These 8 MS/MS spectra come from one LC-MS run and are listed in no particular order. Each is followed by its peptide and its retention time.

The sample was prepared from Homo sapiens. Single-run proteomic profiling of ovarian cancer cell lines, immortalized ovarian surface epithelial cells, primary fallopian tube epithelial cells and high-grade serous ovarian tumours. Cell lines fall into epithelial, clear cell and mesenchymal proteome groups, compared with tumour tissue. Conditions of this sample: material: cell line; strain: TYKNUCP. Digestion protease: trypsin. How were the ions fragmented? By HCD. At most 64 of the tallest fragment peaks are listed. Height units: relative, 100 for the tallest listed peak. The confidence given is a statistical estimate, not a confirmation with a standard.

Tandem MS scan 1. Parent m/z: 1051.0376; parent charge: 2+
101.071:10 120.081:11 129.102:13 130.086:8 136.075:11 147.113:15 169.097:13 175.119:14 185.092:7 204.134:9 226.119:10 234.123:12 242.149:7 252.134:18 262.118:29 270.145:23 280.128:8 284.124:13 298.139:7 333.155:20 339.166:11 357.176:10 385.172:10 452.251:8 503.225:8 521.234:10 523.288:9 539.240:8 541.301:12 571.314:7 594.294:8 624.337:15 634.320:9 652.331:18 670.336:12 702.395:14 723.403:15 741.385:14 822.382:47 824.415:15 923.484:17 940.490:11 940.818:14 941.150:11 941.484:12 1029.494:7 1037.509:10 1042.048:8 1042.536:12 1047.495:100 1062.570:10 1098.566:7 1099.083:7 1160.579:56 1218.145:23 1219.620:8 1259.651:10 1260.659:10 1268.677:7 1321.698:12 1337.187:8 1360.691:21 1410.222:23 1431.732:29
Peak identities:
- 101.071: Q immonium
- 129.102: y_1-H2O+
- 130.086: y_1-NH3+
- 147.113: y_1+
- 169.097: internal-AP
- 204.134: y_2+
- 226.119: internal-PQ
- 270.145: a_3+
- 280.128: b_3-H2O+
- 298.139: b_3+
- 357.176: internal-PATS
- 539.240: b_6-H2O+
- 541.301: internal-PATSIA
- 594.294: y_6+
- 652.331: b_7-H2O+
- 670.336: b_7+
- 741.385: b_8+
- 822.382: y_8+
- 824.415: b_9-H2O+
- 923.484: b_10-H2O+
- 941.484: b_10+
- 1029.494: y_10-H2O+
- 1047.495: y_10+
- 1160.579: y_11+
- 1259.651: y_12+
- 1260.659: y_12+ iso1
- 1360.691: y_13+
- 1431.732: y_14+
Best candidate: EAPATSIATVLPQPMTSAMGK (confidence 99%)
tR = 231.9 min

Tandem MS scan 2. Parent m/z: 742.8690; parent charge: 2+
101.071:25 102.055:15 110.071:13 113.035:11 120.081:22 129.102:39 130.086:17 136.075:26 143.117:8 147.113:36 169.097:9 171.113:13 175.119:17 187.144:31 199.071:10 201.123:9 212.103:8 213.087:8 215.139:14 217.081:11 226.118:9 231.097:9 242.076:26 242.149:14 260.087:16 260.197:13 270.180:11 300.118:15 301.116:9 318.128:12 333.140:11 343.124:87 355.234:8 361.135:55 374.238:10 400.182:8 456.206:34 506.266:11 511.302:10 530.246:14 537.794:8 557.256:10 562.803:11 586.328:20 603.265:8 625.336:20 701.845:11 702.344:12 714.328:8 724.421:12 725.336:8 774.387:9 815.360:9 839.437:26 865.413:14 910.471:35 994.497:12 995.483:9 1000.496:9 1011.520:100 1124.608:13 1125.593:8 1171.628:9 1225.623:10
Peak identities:
- 102.055: E immonium
- 110.071: H immonium
- 129.102: y_1-H2O+
- 130.086: y_1-NH3+
- 147.113: y_1+
- 187.144: internal-TI-CO
- 213.087: internal-ET-H2O
- 215.139: internal-TI
- 231.097: internal-ET
- 242.076: b_2-H2O+
- 260.087: b_2+
- 260.197: y_2+
- 333.140: a_3+
- 343.124: b_3-H2O+
- 361.135: b_3+
- 374.238: y_3+
- 400.182: internal-ADVN
- 456.206: b_4-H2O+
- 506.266: y_9++
- 511.302: y_4+
- 557.256: b_5-H2O+
- 562.803: y_10++
- 625.336: y_5+
- 724.421: y_6+
- 839.437: y_7+
- 910.471: y_8+
- 994.497: y_9-NH3+
- 1011.520: y_9+
- 1124.608: y_10+
Best candidate: [+43.0058]-SETITADVNHNLK (confidence 99%)
tR = 133.0 min

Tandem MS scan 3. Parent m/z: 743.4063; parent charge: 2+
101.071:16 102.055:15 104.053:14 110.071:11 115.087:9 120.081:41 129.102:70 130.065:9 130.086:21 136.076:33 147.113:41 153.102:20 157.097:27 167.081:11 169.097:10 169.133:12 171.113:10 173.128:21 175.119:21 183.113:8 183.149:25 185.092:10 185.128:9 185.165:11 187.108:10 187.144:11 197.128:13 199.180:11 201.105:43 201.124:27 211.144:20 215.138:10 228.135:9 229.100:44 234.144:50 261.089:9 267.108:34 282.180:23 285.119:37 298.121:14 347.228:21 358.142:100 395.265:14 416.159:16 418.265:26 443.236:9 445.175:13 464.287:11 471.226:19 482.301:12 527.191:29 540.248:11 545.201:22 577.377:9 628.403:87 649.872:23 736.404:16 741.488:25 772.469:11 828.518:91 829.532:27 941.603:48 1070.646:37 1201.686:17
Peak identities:
- 102.055: E immonium
- 104.053: M immonium
- 129.102: y_1-H2O+
- 130.086: y_1-NH3+
- 147.113: y_1+
- 157.097: internal-SP-CO
- 167.081: internal-SP-H2O
- 173.128: internal-IS-CO
- 183.113: internal-IS-H2O
- 183.149: internal-LP-CO
- 185.092: internal-SP
- 185.128: internal-IA
- 201.105: internal-PM-CO
- 201.124: internal-IS
- 211.144: internal-LP
- 229.100: internal-PM
- 234.144: y_2+
- 261.089: internal-ME
- 267.108: b_3-H2O+
- 282.180: internal-PIA
- 285.119: b_3+
- 347.228: y_3+
- 358.142: internal-PME
- 395.265: internal-LPIA
- 416.159: b_4+
- 418.265: y_4+
- 445.175: internal-SPME
- 471.226: internal-PMEI
- 527.191: b_5-H2O+
- 545.201: b_5+
- 628.403: y_6+
- 649.872: y_12++
- 741.488: y_7+
- 828.518: y_8+
- 941.603: y_9+
- 1070.646: y_10+
- 1201.686: y_11+
Best candidate: [+43.0058]-GSPMEISLPIALSK (confidence 90%)
tR = 248.5 min

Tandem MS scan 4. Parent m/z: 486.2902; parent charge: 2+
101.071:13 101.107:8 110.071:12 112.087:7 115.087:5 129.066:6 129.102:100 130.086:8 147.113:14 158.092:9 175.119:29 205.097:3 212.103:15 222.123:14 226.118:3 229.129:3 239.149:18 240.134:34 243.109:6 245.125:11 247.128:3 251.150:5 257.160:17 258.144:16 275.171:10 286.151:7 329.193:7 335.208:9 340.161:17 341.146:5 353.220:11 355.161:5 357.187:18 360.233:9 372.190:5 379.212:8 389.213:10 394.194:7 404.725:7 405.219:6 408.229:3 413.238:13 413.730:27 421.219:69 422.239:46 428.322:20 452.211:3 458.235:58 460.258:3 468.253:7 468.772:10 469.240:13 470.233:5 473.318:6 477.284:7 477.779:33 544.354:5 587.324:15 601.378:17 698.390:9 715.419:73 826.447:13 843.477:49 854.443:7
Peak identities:
- 101.071: Q immonium
- 101.107: a_1+
- 112.087: R-NH3 immonium
- 129.066: internal-GA
- 129.102: y_1-H2O+
- 130.086: y_1-NH3+
- 147.113: y_1+
- 239.149: b_2-H2O+
- 240.134: b_2-NH3+
- 243.109: internal-QN
- 257.160: b_2+
- 360.233: y_3+
- 404.725: b_8-NH3++
- 413.238: b_8++
- 413.730: y_8-NH3++
- 422.239: y_8++
- 473.318: y_4+
- 477.284: p-H2O++
- 477.779: p-NH3++
- 544.354: y_5+
- 601.378: y_6+
- 698.390: y_7-NH3+
- 715.419: y_7+
- 826.447: y_8-NH3+
- 843.477: y_8+
Best candidate: KQNGAIGRK (confidence 99%)
tR = 12.5 min

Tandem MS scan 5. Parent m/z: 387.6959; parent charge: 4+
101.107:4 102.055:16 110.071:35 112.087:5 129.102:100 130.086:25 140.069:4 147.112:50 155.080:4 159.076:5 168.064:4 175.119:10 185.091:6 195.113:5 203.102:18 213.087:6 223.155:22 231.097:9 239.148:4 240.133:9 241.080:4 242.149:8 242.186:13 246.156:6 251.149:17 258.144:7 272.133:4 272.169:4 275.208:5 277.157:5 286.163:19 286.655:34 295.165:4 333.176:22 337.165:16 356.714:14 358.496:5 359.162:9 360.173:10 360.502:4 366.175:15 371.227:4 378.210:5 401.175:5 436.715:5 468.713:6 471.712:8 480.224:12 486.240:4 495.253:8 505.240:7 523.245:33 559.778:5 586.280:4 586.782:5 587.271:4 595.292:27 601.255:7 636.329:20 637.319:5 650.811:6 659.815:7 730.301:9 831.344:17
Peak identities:
- 101.107: a_1+
- 102.055: E immonium
- 112.087: R-NH3 immonium
- 129.102: y_1-H2O+
- 130.086: y_1-NH3+
- 147.112: y_1+
- 258.144: y_2-H2O+
- 286.163: y_5-H2O++
- 286.655: y_5-NH3++
- 295.165: y_5++
- 333.176: y_3+
- 401.175: internal-ERD
- 471.712: b_8-NH3++
- 480.224: b_8++
- 495.253: y_8++
- 559.778: y_9++
- 586.782: y_10-NH3++
- 595.292: y_10++
- 650.811: y_11-H2O++
- 659.815: y_11++
Best candidate: KTEAEERDQKGEK (confidence 99%)
tR = 10.2 min

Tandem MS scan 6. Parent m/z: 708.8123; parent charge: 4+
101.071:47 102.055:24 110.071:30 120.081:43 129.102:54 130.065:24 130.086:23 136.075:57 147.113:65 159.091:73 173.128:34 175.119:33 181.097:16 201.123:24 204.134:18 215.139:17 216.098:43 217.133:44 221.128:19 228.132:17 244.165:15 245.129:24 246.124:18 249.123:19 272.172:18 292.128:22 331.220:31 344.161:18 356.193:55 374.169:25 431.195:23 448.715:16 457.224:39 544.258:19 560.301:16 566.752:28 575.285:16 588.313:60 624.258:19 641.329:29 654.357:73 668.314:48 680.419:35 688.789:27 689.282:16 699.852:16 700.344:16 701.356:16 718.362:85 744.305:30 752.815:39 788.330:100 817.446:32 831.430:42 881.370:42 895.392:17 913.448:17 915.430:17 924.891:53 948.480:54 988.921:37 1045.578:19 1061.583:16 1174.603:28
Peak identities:
- 101.071: Q immonium
- 102.055: E immonium
- 159.091: W immonium
- 175.119: y_1+
- 181.097: b_2-CH4SO+
- 216.098: internal-GAS
- 331.220: y_2+
- 344.161: b_3+
- 431.195: b_4+
- 566.752: y_9++
- 575.285: y_4+
- 624.258: y_10++
- 641.329: b_6+
- 688.789: y_11++
- 744.305: y_12-NH3++
- 752.815: y_12++
- 788.330: y_13++
- 881.370: y_14++
- 913.448: b_9+
- 924.891: y_15++
- 988.921: y_17++
Best candidate: M[+15.9949]PVSPISQGASWAQEDQQDADEDRR (confidence 90%)
tR = 153.4 min

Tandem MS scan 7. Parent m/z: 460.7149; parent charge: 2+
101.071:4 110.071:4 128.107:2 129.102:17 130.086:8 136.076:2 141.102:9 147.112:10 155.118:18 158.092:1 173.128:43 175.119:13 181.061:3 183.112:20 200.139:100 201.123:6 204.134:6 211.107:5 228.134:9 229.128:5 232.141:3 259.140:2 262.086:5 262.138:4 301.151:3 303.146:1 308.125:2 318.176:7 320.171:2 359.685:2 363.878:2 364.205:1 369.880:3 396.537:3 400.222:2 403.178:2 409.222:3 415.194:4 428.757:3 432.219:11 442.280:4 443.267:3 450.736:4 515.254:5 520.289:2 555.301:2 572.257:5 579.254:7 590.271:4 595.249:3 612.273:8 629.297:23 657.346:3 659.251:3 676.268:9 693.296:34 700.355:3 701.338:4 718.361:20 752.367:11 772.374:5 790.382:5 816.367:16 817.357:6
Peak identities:
- 129.102: y_1-H2O+
- 130.086: y_1-NH3+
- 147.112: y_1+
- 200.139: a_2+
- 204.134: y_2+
- 211.107: b_2-NH3+
- 228.134: b_2+
- 301.151: y_3-NH3+
- 318.176: y_3+
- 415.194: y_4-NH3+
- 432.219: y_4+
- 515.254: y_5-CH4SO+
- 579.254: y_5+
- 629.297: y_6-CH4SO+
- 676.268: y_6-NH3+
- 693.296: y_6+
Best candidate: NINM[+15.9949]NNGK (confidence 99%)
tR = 13.6 min

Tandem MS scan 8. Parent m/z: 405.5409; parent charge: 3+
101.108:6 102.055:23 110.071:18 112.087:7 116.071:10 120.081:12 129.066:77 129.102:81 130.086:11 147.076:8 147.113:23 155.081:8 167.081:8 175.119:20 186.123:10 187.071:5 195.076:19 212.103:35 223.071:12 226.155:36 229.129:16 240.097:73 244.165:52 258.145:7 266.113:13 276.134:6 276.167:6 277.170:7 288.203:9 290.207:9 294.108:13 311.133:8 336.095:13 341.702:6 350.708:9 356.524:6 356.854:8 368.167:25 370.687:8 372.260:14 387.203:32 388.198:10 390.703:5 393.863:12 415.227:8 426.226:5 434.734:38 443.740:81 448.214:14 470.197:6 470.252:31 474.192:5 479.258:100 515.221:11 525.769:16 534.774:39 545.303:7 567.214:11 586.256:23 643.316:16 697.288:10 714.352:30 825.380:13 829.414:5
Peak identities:
- 101.108: K immonium
- 102.055: a_1+
- 112.087: R-NH3 immonium
- 129.066: internal-AG
- 129.102: y_1-H2O+
- 130.086: y_1-NH3+
- 147.113: y_1+
- 187.071: internal-GE
- 226.155: y_2-H2O+
- 240.097: b_2-H2O+
- 244.165: y_2+
- 311.133: b_3-H2O+
- 341.702: y_6-H2O++
- 350.708: y_6++
- 372.260: y_3+
- 415.227: y_7++
- 434.734: y_8-H2O++
- 443.740: y_8++
- 479.258: y_9++
- 534.774: y_10-NH3++
Best candidate: EQAGERGDKPK (confidence 99%)
tR = 11.9 min